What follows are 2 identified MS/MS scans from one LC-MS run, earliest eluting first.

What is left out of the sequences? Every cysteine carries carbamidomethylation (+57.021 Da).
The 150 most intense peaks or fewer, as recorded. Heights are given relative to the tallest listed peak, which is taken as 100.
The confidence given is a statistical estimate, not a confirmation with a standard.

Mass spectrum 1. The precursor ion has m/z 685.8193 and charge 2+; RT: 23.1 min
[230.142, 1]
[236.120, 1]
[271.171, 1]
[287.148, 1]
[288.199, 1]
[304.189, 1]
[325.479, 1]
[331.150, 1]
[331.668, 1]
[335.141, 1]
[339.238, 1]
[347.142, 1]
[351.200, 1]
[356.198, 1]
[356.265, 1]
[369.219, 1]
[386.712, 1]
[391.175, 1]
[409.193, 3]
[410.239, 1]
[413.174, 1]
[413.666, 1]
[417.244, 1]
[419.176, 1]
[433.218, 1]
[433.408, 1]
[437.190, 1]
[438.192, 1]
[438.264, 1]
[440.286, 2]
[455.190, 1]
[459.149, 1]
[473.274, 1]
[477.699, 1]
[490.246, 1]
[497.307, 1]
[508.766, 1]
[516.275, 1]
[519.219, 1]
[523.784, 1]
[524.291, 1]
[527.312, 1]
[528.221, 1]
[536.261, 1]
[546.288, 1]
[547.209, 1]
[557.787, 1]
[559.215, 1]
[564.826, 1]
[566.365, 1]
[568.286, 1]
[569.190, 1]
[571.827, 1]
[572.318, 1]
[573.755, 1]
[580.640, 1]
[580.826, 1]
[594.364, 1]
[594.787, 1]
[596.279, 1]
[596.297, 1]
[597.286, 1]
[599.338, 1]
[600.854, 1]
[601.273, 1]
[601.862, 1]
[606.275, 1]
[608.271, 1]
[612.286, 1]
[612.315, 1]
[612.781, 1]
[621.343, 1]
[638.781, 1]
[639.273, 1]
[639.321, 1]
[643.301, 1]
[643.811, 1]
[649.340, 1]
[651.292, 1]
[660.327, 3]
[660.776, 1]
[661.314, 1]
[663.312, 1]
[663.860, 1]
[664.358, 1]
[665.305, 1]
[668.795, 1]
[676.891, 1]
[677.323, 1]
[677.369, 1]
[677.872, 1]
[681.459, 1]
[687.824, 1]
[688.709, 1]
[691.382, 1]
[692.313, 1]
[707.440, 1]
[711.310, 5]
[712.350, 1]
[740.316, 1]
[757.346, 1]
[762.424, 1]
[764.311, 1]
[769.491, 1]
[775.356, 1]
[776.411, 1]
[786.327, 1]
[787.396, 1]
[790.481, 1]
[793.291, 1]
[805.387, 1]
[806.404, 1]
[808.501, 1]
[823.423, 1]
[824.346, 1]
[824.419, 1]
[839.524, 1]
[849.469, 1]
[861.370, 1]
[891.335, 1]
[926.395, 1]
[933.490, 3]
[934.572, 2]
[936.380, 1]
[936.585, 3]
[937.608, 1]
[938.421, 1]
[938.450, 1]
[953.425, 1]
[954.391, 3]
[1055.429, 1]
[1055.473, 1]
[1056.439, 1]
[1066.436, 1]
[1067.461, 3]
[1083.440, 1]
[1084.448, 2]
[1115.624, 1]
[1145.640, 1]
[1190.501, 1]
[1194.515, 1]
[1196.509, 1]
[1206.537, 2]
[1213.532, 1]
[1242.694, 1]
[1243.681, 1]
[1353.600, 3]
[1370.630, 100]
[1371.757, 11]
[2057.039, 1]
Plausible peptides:
#1 FREYDNEELR (90%)
Chemical formula: C59H87N17O21; Error: -1.6 ppm; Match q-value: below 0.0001
Explained peaks: y_2-17 at 271.171; b_2-17 at 287.148; y_2 at 288.199; b_6^2 at 413.174; y_3 at 417.244; b_3 at 433.218; b_7^2 at 477.699; y_4 at 546.288; a_4 at 568.286; b_4 at 596.279; y_9^2 at 612.286; y_5-17 at 643.301; y_5 at 660.327; b_5 at 711.310; y_6-18 at 757.346; y_6 at 775.356; a_7 at 926.395; b_7-18 at 936.380; y_7 at 938.421; b_7 at 954.391; y_8 at 1067.461; b_8 at 1083.440; b_8 isotope at 1084.448; b_9 at 1196.509; y_9-17 at 1206.537; p at 1370.630

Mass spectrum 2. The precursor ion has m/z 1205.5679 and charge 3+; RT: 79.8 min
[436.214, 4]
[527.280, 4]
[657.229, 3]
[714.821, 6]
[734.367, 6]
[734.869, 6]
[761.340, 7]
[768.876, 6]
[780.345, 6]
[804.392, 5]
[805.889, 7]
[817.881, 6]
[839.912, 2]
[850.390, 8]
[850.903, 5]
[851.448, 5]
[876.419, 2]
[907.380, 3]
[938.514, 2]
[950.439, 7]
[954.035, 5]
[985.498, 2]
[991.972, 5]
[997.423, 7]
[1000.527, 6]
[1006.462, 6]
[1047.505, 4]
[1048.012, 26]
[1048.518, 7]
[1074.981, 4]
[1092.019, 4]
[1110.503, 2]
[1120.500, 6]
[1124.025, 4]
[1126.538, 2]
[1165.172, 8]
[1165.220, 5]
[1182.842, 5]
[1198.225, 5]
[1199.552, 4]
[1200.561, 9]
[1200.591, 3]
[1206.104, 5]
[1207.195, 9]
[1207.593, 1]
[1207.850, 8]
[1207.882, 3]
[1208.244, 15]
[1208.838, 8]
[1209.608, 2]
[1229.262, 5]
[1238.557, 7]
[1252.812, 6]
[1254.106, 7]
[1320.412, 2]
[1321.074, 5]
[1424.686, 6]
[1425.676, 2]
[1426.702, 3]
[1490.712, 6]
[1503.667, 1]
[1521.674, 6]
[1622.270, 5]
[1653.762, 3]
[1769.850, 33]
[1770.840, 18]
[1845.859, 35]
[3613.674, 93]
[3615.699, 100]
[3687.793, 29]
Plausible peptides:
#1 DGWTPKPLCAEIVCAAPNIPNAEIDGGQSENYK (90%)
Chemical formula: C156H240N42O53S2; Error: +0.0 ppm; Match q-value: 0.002
Explained peaks: b_13^2 at 734.367; b_13^2 isotope at 734.869; y_14^2 at 761.340; y_15^2 at 817.881; b_16-18^2 at 876.419; y_18-17^2 at 950.439; y_9 at 997.423; b_19^2 at 1047.505; y_10 at 1110.503; y_21^2 at 1124.025; b_10 at 1126.538; p-18^3 at 1199.552; b_11-17 at 1238.557; y_14-18 at 1503.667; y_14 at 1521.674; b_16 at 1769.850; b_16 isotope at 1770.840; y_17 at 1845.859

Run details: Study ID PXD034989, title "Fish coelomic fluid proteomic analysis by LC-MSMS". Peptides were produced with trypsin as the protease. Instrument = timsTOF Pro.